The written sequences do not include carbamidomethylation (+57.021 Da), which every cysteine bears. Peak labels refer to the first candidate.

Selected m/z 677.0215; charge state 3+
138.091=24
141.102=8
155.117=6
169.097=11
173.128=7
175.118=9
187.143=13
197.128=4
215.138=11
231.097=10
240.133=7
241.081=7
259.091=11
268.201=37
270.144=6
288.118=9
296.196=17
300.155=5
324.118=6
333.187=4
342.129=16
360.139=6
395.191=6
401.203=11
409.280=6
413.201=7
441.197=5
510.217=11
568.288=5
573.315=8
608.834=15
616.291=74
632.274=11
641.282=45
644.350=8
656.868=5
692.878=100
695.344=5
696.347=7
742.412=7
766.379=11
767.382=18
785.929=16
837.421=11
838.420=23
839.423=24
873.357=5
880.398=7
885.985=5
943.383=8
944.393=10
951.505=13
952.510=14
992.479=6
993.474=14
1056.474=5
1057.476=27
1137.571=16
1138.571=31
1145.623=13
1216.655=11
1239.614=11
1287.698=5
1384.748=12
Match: unassigned
Neutral mass: 2028.043 Da

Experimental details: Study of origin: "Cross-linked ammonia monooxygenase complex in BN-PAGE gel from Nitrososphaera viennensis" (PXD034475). The analysed material came from Nitrososphaera viennensis EN76. Conditions of this sample: strain: EN76; material: membrane protein complex (ammonia monooxygenase band); treatment: DSSO cross-linking; medium: freshwater medium with ammonium chloride and pyruvate, continuous culture; extract: DDM membrane extract, BN-PAGE band 7. Proteolysis: trypsin. The measurements used Q Exactive HF as the mass spectrometer and HCD for fragmentation.